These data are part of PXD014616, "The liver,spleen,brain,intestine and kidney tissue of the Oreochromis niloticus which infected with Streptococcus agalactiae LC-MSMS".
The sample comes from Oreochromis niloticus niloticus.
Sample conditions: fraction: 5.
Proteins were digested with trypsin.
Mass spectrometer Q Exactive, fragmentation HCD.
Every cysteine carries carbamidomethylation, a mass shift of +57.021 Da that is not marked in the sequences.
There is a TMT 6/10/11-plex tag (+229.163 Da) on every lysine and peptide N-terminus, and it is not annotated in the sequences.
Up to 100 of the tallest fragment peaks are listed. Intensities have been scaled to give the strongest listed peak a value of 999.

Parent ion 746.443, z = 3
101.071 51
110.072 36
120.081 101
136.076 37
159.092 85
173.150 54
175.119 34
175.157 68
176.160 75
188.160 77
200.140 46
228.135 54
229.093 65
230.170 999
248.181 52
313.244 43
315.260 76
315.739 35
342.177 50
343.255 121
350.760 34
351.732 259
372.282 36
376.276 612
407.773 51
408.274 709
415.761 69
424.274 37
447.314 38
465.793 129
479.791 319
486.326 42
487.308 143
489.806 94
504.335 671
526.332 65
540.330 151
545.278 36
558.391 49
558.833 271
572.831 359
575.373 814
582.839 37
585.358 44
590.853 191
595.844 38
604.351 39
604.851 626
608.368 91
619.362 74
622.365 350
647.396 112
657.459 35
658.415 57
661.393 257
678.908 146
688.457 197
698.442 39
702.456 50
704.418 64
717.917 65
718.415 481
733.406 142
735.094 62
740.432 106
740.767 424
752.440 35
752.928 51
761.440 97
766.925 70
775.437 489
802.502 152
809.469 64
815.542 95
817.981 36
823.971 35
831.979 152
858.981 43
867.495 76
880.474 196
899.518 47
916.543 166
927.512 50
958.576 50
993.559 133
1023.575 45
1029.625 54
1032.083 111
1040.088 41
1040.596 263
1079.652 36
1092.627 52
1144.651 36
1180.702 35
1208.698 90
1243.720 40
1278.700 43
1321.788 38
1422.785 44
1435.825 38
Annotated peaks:
* 376.276 = y1
* 504.335 = y2
* 575.373 = y3
* 688.457 = y4
* 802.502 = y5
* 916.543 = y6
* 1029.625 = y7
* 1422.785 = y10
* 343.255 = b1
* 350.760 = b2(2+)
* 815.542 = b3
* 408.274 = b3(2+)
* 489.806 = b4(2+)
* 1079.652 = b5
* 540.330 = b5(2+)
* 1208.698 = b6
* 604.851 = b6(2+)
* 1321.788 = b7
* 661.393 = b7(2+)
* 1435.825 = b8
* 718.415 = b8(2+)
* 775.437 = b9(2+)
* 831.979 = b10(2+)
* 867.495 = b11(2+)
* 486.326 = y2-18
* 487.308 = y2-17
* 899.518 = y6-17
* 595.844 = b6-18(2+)
* 766.925 = b9-17(2+)
* 858.981 = b11-17(2+)
* 315.260 = a1
* 1180.702 = a6
* 740.767 = precursor-17(3+)
* 200.140 = internal LN-28
* 228.135 = internal LN
* 229.093 = internal NN
* 342.177 = internal LNN
* 101.071 = imm Q
* 136.076 = imm Y
* 230.170 = whole tag
Best candidate: IKDYTELNNLAQK
Confidence: high, 99%
Molecular formula: C92[13C]12H172N21[15N]3O29
Bond coverage: 12 of 12
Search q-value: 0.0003
Protein match: Carboxypeptidase A1 (CPA1, A0A669D2G4)
Species: Oreochromis niloticus
Neutral mass: 2236.307 Da
Residues whose order the peaks leave open: none